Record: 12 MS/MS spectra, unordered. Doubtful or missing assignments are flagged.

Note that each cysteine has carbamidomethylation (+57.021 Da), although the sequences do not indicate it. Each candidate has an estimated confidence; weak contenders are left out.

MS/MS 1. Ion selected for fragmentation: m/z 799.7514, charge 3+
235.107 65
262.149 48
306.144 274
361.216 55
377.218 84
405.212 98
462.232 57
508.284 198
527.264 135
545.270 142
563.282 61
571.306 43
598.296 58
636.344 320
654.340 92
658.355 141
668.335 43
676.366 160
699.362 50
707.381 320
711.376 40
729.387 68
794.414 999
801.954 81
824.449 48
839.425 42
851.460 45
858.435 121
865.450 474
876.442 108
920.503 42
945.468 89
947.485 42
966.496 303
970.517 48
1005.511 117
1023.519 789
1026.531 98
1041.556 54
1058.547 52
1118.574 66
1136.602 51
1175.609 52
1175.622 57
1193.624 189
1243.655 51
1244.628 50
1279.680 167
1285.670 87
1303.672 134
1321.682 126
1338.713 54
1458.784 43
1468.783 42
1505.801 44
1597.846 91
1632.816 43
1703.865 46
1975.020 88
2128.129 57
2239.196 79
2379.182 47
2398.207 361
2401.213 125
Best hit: SFAVGTLAESIQGLGTASAQFVSR
Certainty: high, 99%
Error: -0.5 ppm
Neutral mass: 2396.232 Da
Explained peaks:
235.107 65 b2+
262.149 48 y2+
306.144 274 b3+
361.216 55 y3+
377.218 84 a4+
405.212 98 b4+
462.232 57 b5+
508.284 198 y4+
527.264 135 unassigned
545.270 142 b6-H2O+
563.282 61 b6+
571.306 43 unassigned
598.296 58 unassigned
636.344 320 y5+
654.340 92 unassigned
658.355 141 b7-H2O+
668.335 43 unassigned
676.366 160 b7+
699.362 50 unassigned
707.381 320 y6+
711.376 40 unassigned
729.387 68 b8-H2O+
794.414 999 y7+
801.954 81 unassigned
824.449 48 unassigned
839.425 42 unassigned
851.460 45 unassigned
858.435 121 b9-H2O+
865.450 474 y8+
876.442 108 b9+
920.503 42 unassigned
945.468 89 b10-H2O+
947.485 42 unassigned
966.496 303 y9+
970.517 48 unassigned
1005.511 117 y10-H2O+
1023.519 789 y10+
1026.531 98 unassigned
1041.556 54 unassigned
1058.547 52 b11-H2O+
1118.574 66 unassigned
1136.602 51 y11+
1175.609 52 unassigned
1175.622 57 y12-H2O+
1193.624 189 y12+
1243.655 51 unassigned
1244.628 50 unassigned
1279.680 167 unassigned
1285.670 87 unassigned
1303.672 134 y13-H2O+
1321.682 126 y13+
1338.713 54 unassigned
1458.784 43 unassigned
1468.783 42 unassigned
1505.801 44 unassigned
1597.846 91 unassigned
1632.816 43 y16-H2O+
1703.865 46 y17-H2O+
1975.020 88 y20-H2O+
2128.129 57 unassigned
2239.196 79 unassigned
2379.182 47 unassigned
2398.207 361 unassigned
2401.213 125 unassigned

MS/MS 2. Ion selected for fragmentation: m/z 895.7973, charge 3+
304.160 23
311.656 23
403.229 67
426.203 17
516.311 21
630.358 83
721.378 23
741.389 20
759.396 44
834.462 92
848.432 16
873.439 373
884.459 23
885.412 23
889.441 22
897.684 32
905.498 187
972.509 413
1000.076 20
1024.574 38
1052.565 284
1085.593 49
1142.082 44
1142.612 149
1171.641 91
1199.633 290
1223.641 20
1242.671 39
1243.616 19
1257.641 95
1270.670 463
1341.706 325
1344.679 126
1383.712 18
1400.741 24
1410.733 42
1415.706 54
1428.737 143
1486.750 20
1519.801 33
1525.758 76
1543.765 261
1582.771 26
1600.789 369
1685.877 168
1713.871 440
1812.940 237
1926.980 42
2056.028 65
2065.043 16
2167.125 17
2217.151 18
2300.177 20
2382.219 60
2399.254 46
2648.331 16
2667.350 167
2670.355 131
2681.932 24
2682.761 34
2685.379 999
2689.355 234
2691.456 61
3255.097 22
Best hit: HFISHVLAFFAASDGIVNENLVER
Certainty: high, 99%
Error: -0.4 ppm
Neutral mass: 2684.370 Da
Explained peaks:
304.160 23 y2+
311.656 23 b5++
403.229 67 y3+
426.203 17 unassigned
516.311 21 y4+
630.358 83 y5+
721.378 23 b6+
741.389 20 y6-H2O+
759.396 44 y6+
834.462 92 b7+
848.432 16 b16-H2O++
873.439 373 y7+
884.459 23 unassigned
885.412 23 unassigned
889.441 22 unassigned
897.684 32 unassigned
905.498 187 b8+
972.509 413 y8+
1000.076 20 unassigned
1024.574 38 a9+
1052.565 284 b9+
1085.593 49 y9+
1142.082 44 b21++
1142.612 149 y10+
1171.641 91 a10+
1199.633 290 b10+
1223.641 20 unassigned
1242.671 39 a11+
1243.616 19 unassigned
1257.641 95 y11+
1270.670 463 b11+
1341.706 325 b12+
1344.679 126 y12+
1383.712 18 unassigned
1400.741 24 a13+
1410.733 42 b13-H2O+
1415.706 54 y13+
1428.737 143 b13+
1486.750 20 y14+
1519.801 33 unassigned
1525.758 76 b14-H2O+
1543.765 261 b14+
1582.771 26 b15-H2O+
1600.789 369 b15+
1685.877 168 a16+
1713.871 440 b16+
1812.940 237 b17+
1926.980 42 b18+
2056.028 65 b19+
2065.043 16 unassigned
2167.125 17 unassigned
2217.151 18 unassigned
2300.177 20 unassigned
2382.219 60 b22+
2399.254 46 unassigned
2648.331 16 unassigned
2667.350 167 unassigned
2670.355 131 unassigned
2681.932 24 unassigned
2682.761 34 unassigned
2685.379 999 p+
2689.355 234 unassigned
2691.456 61 unassigned
3255.097 22 unassigned

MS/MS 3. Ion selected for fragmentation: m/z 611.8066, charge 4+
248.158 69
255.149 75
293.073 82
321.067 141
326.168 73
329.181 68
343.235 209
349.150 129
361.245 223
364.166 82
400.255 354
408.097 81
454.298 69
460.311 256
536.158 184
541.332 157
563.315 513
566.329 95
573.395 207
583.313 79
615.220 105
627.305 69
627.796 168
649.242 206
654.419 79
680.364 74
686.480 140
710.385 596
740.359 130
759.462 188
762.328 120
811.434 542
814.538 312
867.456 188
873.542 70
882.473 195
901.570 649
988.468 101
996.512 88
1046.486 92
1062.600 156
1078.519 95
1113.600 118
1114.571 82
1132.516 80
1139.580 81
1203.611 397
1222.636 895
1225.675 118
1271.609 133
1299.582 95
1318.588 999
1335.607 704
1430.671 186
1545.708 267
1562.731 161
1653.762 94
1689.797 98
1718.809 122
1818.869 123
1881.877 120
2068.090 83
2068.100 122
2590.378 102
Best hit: QLTLQHHM(+15.99)GSADLNATFYGPVK
Certainty: fairly high, 90%
Error: +0.8 ppm
Neutral mass: 2443.197 Da
Explained peaks:
248.158 69 unassigned
255.149 75 unassigned
293.073 82 unassigned
321.067 141 unassigned
326.168 73 b3-NH3+
329.181 68 unassigned
343.235 209 y3+
349.150 129 unassigned
361.245 223 unassigned
364.166 82 unassigned
400.255 354 y4+
408.097 81 unassigned
454.298 69 unassigned
460.311 256 unassigned
536.158 184 unassigned
541.332 157 unassigned
563.315 513 y5+
566.329 95 b5-H2O+
573.395 207 unassigned
583.313 79 unassigned
615.220 105 unassigned
627.305 69 unassigned
627.796 168 unassigned
649.242 206 unassigned
654.419 79 unassigned
680.364 74 unassigned
686.480 140 unassigned
710.385 596 y6+
740.359 130 unassigned
759.462 188 unassigned
762.328 120 unassigned
811.434 542 y7+
814.538 312 unassigned
867.456 188 unassigned
873.542 70 unassigned
882.473 195 y8+
901.570 649 unassigned
988.468 101 b8-NH3+
996.512 88 y9+
1046.486 92 unassigned
1062.600 156 unassigned
1078.519 95 unassigned
1113.600 118 unassigned
1114.571 82 unassigned
1132.516 80 b10-NH3+
1139.580 81 unassigned
1203.611 397 unassigned
1222.636 895 unassigned
1225.675 118 unassigned
1271.609 133 b12-CH4SO+
1299.582 95 unassigned
1318.588 999 b12-NH3+
1335.607 704 b12+
1430.671 186 b13-H2O+
1545.708 267 b14-NH3+
1562.731 161 b14+
1653.762 94 unassigned
1689.797 98 unassigned
1718.809 122 unassigned
1818.869 123 unassigned
1881.877 120 b17+
2068.090 83 unassigned
2068.100 122 unassigned
2590.378 102 unassigned

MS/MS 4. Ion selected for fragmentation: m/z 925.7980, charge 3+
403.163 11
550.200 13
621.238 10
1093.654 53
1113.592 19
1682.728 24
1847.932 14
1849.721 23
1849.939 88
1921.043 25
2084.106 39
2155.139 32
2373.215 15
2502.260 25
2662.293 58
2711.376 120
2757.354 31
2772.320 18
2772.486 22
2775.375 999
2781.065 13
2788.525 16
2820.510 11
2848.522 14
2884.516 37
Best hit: ICEM(+15.99)AAYFTHSNLQPVHM(+15.99)ILVLR
Certainty: fairly high, 90%
Error: +0.6 ppm
Neutral mass: 2774.372 Da
Explained peaks:
403.163 11 b3+
550.200 13 b4+
621.238 10 b5+
1093.654 53 y9+
1113.592 19 y19++
1682.728 24 b14+
1847.932 14 unassigned
1849.721 23 unassigned
1849.939 88 unassigned
1921.043 25 y16+
2084.106 39 y17+
2155.139 32 y18+
2373.215 15 y20+
2502.260 25 y21+
2662.293 58 y22+
2711.376 120 unassigned
2757.354 31 unassigned
2772.320 18 unassigned
2772.486 22 unassigned
2775.375 999 p+
2781.065 13 unassigned
2788.525 16 unassigned
2820.510 11 unassigned
2848.522 14 unassigned
2884.516 37 unassigned

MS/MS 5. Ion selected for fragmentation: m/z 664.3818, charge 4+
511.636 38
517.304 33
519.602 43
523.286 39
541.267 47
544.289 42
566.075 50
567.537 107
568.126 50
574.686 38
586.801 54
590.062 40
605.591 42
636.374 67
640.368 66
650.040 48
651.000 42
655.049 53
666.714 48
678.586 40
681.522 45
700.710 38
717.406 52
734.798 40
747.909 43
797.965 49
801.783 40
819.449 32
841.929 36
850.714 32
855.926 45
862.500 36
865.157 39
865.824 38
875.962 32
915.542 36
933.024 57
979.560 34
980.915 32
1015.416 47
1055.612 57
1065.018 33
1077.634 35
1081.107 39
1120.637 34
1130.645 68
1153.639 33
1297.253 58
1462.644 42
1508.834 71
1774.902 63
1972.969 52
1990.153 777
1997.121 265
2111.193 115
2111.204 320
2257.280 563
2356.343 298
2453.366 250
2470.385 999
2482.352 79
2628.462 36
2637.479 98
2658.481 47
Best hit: AINVFISANRLIHQTNLILQTFK
Certainty: fairly high, 90%
Error: -3.3 ppm
Neutral mass: 2653.498 Da
Explained peaks:
511.636 38 unassigned
517.304 33 unassigned
519.602 43 unassigned
523.286 39 y4+
541.267 47 unassigned
544.289 42 unassigned
566.075 50 unassigned
567.537 107 unassigned
568.126 50 unassigned
574.686 38 unassigned
586.801 54 unassigned
590.062 40 unassigned
605.591 42 unassigned
636.374 67 y5+
640.368 66 unassigned
650.040 48 unassigned
651.000 42 unassigned
655.049 53 unassigned
666.714 48 unassigned
678.586 40 unassigned
681.522 45 unassigned
700.710 38 unassigned
717.406 52 unassigned
734.798 40 unassigned
747.909 43 unassigned
797.965 49 unassigned
801.783 40 unassigned
819.449 32 unassigned
841.929 36 unassigned
850.714 32 unassigned
855.926 45 unassigned
862.500 36 unassigned
865.157 39 unassigned
865.824 38 unassigned
875.962 32 unassigned
915.542 36 unassigned
933.024 57 unassigned
979.560 34 unassigned
980.915 32 unassigned
1015.416 47 unassigned
1055.612 57 y18++
1065.018 33 unassigned
1077.634 35 y9+
1081.107 39 unassigned
1120.637 34 y19-NH3++
1130.645 68 b20++
1153.639 33 unassigned
1297.253 58 unassigned
1462.644 42 unassigned
1508.834 71 unassigned
1774.902 63 unassigned
1972.969 52 unassigned
1990.153 777 unassigned
1997.121 265 y17+
2111.193 115 unassigned
2111.204 320 unassigned
2257.280 563 y19+
2356.343 298 y20+
2453.366 250 y21-NH3+
2470.385 999 y21+
2482.352 79 unassigned
2628.462 36 unassigned
2637.479 98 unassigned
2658.481 47 unassigned

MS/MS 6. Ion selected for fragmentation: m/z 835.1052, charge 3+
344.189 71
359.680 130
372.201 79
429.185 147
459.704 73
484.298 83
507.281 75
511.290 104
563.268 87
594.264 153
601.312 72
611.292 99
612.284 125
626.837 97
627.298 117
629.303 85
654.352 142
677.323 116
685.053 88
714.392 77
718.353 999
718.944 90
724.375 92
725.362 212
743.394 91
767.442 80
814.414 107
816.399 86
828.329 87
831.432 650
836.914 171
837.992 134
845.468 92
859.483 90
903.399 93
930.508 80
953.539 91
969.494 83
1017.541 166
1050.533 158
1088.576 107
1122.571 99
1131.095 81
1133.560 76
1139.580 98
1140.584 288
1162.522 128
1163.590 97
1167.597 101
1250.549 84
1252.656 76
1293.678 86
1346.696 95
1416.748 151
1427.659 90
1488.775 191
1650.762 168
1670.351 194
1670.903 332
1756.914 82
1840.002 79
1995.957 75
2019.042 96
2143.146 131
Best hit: QNWSLLPTQAIYASVLPGELM(+15.99)R
Certainty: fairly high, 90%
Error: -0.1 ppm
Neutral mass: 2502.294 Da
Explained peaks:
344.189 71 unassigned
359.680 130 y6++
372.201 79 unassigned
429.185 147 b3+
459.704 73 unassigned
484.298 83 unassigned
507.281 75 unassigned
511.290 104 unassigned
563.268 87 unassigned
594.264 153 unassigned
601.312 72 unassigned
611.292 99 b5-H2O+
612.284 125 b5-NH3+
626.837 97 unassigned
627.298 117 unassigned
629.303 85 b5+
654.352 142 y6-CH4SO+
677.323 116 unassigned
685.053 88 unassigned
714.392 77 unassigned
718.353 999 y6+
718.944 90 unassigned
724.375 92 b6-H2O+
725.362 212 b6-NH3+
743.394 91 unassigned
767.442 80 y7-CH4SO+
814.414 107 y7-NH3+
816.399 86 unassigned
828.329 87 unassigned
831.432 650 y7+
836.914 171 unassigned
837.992 134 unassigned
845.468 92 unassigned
859.483 90 unassigned
903.399 93 unassigned
930.508 80 y8+
953.539 91 y9-CH4SO+
969.494 83 unassigned
1017.541 166 y9+
1050.533 158 b9-H2O+
1088.576 107 y10+
1122.571 99 b10-NH3+
1131.095 81 y20++
1133.560 76 unassigned
1139.580 98 b10+
1140.584 288 unassigned
1162.522 128 unassigned
1163.590 97 unassigned
1167.597 101 unassigned
1250.549 84 unassigned
1252.656 76 b11+
1293.678 86 unassigned
1346.696 95 y12-H2O+
1416.748 151 unassigned
1427.659 90 unassigned
1488.775 191 unassigned
1650.762 168 unassigned
1670.351 194 unassigned
1670.903 332 unassigned
1756.914 82 unassigned
1840.002 79 unassigned
1995.957 75 unassigned
2019.042 96 unassigned
2143.146 131 unassigned

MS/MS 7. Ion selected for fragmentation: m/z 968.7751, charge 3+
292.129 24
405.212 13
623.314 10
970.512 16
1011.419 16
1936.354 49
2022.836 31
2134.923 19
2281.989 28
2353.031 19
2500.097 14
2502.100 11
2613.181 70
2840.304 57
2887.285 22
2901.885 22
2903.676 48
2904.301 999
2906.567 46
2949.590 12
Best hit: YQLFAFISHMGTSTM(+15.99)CGHYVCHIK
Certainty: low, 45%
Other contenders: YQLFAFISHM(+15.99)GTSTMCGHYVCHIK (low, 40%)
These differ only in where the modification sits.
Neutral mass: 2903.303 Da
Explained peaks (first sequence):
292.129 24 b2+
405.212 13 b3+
623.314 10 b5+
970.512 16 unassigned
1011.419 16 y17++
1936.354 49 unassigned
2022.836 31 unassigned
2134.923 19 y18+
2281.989 28 y19+
2353.031 19 y20+
2500.097 14 y21+
2502.100 11 unassigned
2613.181 70 y22+
2840.304 57 unassigned
2887.285 22 unassigned
2901.885 22 unassigned
2903.676 48 unassigned
2904.301 999 p+
2906.567 46 unassigned
2949.590 12 unassigned

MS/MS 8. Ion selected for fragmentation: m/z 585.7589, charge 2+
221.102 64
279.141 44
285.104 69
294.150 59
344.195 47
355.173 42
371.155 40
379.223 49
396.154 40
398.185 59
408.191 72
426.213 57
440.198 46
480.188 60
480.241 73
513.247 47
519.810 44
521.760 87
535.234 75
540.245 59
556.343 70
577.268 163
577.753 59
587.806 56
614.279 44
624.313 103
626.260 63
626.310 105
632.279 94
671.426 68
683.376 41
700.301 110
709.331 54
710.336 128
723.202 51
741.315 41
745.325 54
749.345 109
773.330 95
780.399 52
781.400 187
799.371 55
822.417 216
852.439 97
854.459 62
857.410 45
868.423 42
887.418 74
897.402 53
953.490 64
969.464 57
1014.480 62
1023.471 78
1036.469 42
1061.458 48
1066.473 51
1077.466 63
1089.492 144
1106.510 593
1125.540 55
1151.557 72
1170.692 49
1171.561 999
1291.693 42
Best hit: M(+15.99)HIFSMNM(+15.99)K
Certainty: fairly high, 90%
Error: +0.1 ppm
Neutral mass: 1169.503 Da
Explained peaks:
221.102 64 b2-CH4SO+
279.141 44 unassigned
285.104 69 b2+
294.150 59 y2+
344.195 47 y3-CH4SO+
355.173 42 unassigned
371.155 40 unassigned
379.223 49 unassigned
396.154 40 unassigned
398.185 59 b3+
408.191 72 y3+
426.213 57 unassigned
440.198 46 unassigned
480.188 60 unassigned
480.241 73 unassigned
513.247 47 unassigned
519.810 44 unassigned
521.760 87 unassigned
535.234 75 unassigned
540.245 59 unassigned
556.343 70 unassigned
577.268 163 unassigned
577.753 59 unassigned
587.806 56 unassigned
614.279 44 b5-H2O+
624.313 103 unassigned
626.260 63 y5+
626.310 105 unassigned
632.279 94 b5+
671.426 68 unassigned
683.376 41 unassigned
700.301 110 unassigned
709.331 54 y6-CH4SO+
710.336 128 unassigned
723.202 51 unassigned
741.315 41 unassigned
745.325 54 b6-H2O+
749.345 109 unassigned
773.330 95 y6+
780.399 52 unassigned
781.400 187 unassigned
799.371 55 unassigned
822.417 216 y7-CH4SO+
852.439 97 unassigned
854.459 62 unassigned
857.410 45 unassigned
868.423 42 unassigned
887.418 74 unassigned
897.402 53 unassigned
953.490 64 unassigned
969.464 57 unassigned
1014.480 62 unassigned
1023.471 78 y8+
1036.469 42 unassigned
1061.458 48 unassigned
1066.473 51 unassigned
1077.466 63 unassigned
1089.492 144 unassigned
1106.510 593 unassigned
1125.540 55 unassigned
1151.557 72 unassigned
1170.692 49 unassigned
1171.561 999 unassigned
1291.693 42 unassigned

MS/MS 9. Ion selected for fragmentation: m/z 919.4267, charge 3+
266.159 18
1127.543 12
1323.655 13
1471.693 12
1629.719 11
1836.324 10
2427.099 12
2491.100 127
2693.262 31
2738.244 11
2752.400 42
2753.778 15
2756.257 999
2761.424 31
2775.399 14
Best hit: HKPFVSHFM(+15.99)PVM(+15.99)FSLTWDMACR
Certainty: very low, 30%
Other contenders: HKPFVSHFM(+15.99)PVMFSLTWDM(+15.99)ACR (very low, 30%)
These differ only in where the modification sits.
Neutral mass: 2755.258 Da
Explained peaks (first sequence):
266.159 18 b2+
1127.543 12 b9+
1323.655 13 b11+
1471.693 12 unassigned
1629.719 11 y13+
1836.324 10 unassigned
2427.099 12 y20-CH4SO+
2491.100 127 y20+
2693.262 31 unassigned
2738.244 11 unassigned
2752.400 42 unassigned
2753.778 15 unassigned
2756.257 999 p+
2761.424 31 unassigned
2775.399 14 unassigned

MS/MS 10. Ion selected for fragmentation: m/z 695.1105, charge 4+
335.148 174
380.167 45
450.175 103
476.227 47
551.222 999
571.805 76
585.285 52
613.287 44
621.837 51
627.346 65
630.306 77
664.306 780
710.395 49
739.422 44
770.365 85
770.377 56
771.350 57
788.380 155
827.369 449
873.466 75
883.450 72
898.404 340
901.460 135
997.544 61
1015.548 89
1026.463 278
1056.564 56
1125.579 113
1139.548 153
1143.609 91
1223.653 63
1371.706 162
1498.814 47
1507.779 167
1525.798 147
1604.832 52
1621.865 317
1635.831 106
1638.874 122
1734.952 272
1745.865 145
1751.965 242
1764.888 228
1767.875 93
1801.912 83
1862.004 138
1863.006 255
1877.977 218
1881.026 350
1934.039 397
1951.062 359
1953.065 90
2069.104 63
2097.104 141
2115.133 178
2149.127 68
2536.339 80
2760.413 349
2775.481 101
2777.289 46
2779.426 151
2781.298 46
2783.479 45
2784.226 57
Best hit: QNHIHGTLLQVFHLLQAYITDCR
Certainty: high, 99%
Error: -3.7 ppm
Neutral mass: 2776.413 Da
Explained peaks:
335.148 174 y2+
380.167 45 b3+
450.175 103 y3+
476.227 47 b4-NH3+
551.222 999 y4+
571.805 76 b10++
585.285 52 unassigned
613.287 44 b5-NH3+
621.837 51 unassigned
627.346 65 b16+++
630.306 77 b5+
664.306 780 y5+
710.395 49 unassigned
739.422 44 unassigned
770.365 85 b7-H2O+
770.377 56 unassigned
771.350 57 b7-NH3+
788.380 155 b7+
827.369 449 y6+
873.466 75 a8+
883.450 72 b8-H2O+
898.404 340 y7+
901.460 135 b8+
997.544 61 unassigned
1015.548 89 unassigned
1026.463 278 y8+
1056.564 56 unassigned
1125.579 113 b10-NH3+
1139.548 153 y9+
1143.609 91 unassigned
1223.653 63 b11-H2O+
1371.706 162 b12-NH3+
1498.814 47 unassigned
1507.779 167 b13-H2O+
1525.798 147 b13+
1604.832 52 unassigned
1621.865 317 b14-NH3+
1635.831 106 y13+
1638.874 122 b14+
1734.952 272 b15-NH3+
1745.865 145 y14-H2O+
1751.965 242 b15+
1764.888 228 unassigned
1767.875 93 unassigned
1801.912 83 unassigned
1862.004 138 b16-H2O+
1863.006 255 b16-NH3+
1877.977 218 unassigned
1881.026 350 unassigned
1934.039 397 b17-NH3+
1951.062 359 b17+
1953.065 90 unassigned
2069.104 63 unassigned
2097.104 141 b18-NH3+
2115.133 178 unassigned
2149.127 68 unassigned
2536.339 80 unassigned
2760.413 349 unassigned
2775.481 101 unassigned
2777.289 46 unassigned
2779.426 151 unassigned
2781.298 46 unassigned
2783.479 45 unassigned
2784.226 57 unassigned

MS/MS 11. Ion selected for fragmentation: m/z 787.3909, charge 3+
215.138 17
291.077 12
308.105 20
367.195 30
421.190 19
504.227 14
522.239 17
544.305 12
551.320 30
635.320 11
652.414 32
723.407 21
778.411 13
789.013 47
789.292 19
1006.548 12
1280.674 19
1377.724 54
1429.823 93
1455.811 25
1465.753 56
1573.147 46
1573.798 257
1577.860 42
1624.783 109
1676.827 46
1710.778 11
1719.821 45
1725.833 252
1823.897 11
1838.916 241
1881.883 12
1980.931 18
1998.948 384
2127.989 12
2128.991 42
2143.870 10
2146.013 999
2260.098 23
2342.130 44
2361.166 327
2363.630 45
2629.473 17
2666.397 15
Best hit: TIFCLTCSPHHENLVAIGYK
Certainty: high, 99%
Error: +2.4 ppm
Neutral mass: 2359.151 Da
Explained peaks:
215.138 17 b2+
291.077 12 unassigned
308.105 20 internal FC
367.195 30 y3+
421.190 19 internal IFC
504.227 14 b4-H2O+
522.239 17 b4+
544.305 12 unassigned
551.320 30 y5+
635.320 11 b5+
652.414 32 unassigned
723.407 21 unassigned
778.411 13 unassigned
789.013 47 unassigned
789.292 19 unassigned
1006.548 12 y9+
1280.674 19 y11+
1377.724 54 y12+
1429.823 93 unassigned
1455.811 25 unassigned
1465.753 56 unassigned
1573.147 46 unassigned
1573.798 257 unassigned
1577.860 42 unassigned
1624.783 109 y14+
1676.827 46 unassigned
1710.778 11 b14+
1719.821 45 unassigned
1725.833 252 y15+
1823.897 11 unassigned
1838.916 241 y16+
1881.883 12 unassigned
1980.931 18 y17-H2O+
1998.948 384 y17+
2127.989 12 y18-H2O+
2128.991 42 y18-NH3+
2143.870 10 unassigned
2146.013 999 y18+
2260.098 23 unassigned
2342.130 44 unassigned
2361.166 327 unassigned
2363.630 45 unassigned
2629.473 17 unassigned
2666.397 15 unassigned

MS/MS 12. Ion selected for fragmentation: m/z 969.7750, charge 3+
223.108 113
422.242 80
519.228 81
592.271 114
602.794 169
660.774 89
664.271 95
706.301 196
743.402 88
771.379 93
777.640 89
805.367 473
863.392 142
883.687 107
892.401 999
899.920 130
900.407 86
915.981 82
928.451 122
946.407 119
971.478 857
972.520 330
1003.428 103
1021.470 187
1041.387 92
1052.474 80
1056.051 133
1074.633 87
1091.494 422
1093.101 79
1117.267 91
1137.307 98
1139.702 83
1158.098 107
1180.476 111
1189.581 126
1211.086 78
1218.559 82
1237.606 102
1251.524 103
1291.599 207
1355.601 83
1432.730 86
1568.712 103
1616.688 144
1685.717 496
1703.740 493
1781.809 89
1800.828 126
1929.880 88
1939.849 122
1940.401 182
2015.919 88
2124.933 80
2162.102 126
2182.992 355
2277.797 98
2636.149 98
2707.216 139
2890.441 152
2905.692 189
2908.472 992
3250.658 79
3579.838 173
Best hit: SLASFCFSHISYSESIAQSVDNSQDK
Certainty: fairly high, 90%
Error: +0.1 ppm
Neutral mass: 2906.303 Da
Explained peaks:
223.108 113 unassigned
422.242 80 unassigned
519.228 81 b9++
592.271 114 unassigned
602.794 169 y11++
660.774 89 unassigned
664.271 95 unassigned
706.301 196 y6+
743.402 88 unassigned
771.379 93 unassigned
777.640 89 unassigned
805.367 473 y7+
863.392 142 unassigned
883.687 107 unassigned
892.401 999 y8+
899.920 130 b16-H2O++
900.407 86 unassigned
915.981 82 unassigned
928.451 122 unassigned
946.407 119 unassigned
971.478 857 unassigned
972.520 330 unassigned
1003.428 103 y9-NH3+
1021.470 187 unassigned
1041.387 92 unassigned
1052.474 80 unassigned
1056.051 133 unassigned
1074.633 87 unassigned
1091.494 422 y10+
1093.101 79 unassigned
1117.267 91 unassigned
1137.307 98 unassigned
1139.702 83 unassigned
1158.098 107 unassigned
1180.476 111 unassigned
1189.581 126 unassigned
1211.086 78 unassigned
1218.559 82 unassigned
1237.606 102 unassigned
1251.524 103 unassigned
1291.599 207 y12+
1355.601 83 unassigned
1432.730 86 unassigned
1568.712 103 unassigned
1616.688 144 b14+
1685.717 496 b15-H2O+
1703.740 493 b15+
1781.809 89 unassigned
1800.828 126 unassigned
1929.880 88 unassigned
1939.849 122 unassigned
1940.401 182 unassigned
2015.919 88 b18+
2124.933 80 unassigned
2162.102 126 unassigned
2182.992 355 unassigned
2277.797 98 unassigned
2636.149 98 y23+
2707.216 139 y24+
2890.441 152 unassigned
2905.692 189 unassigned
2908.472 992 unassigned
3250.658 79 unassigned
3579.838 173 unassigned

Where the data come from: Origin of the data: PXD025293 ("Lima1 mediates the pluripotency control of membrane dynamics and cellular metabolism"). The sample was sourced from Mus musculus. Proteins were subjected to digestion with trypsin. MS used: timsTOF Pro. Multiply charged fragments may be listed at their singly charged m/z, since the data were charge-deconvoluted.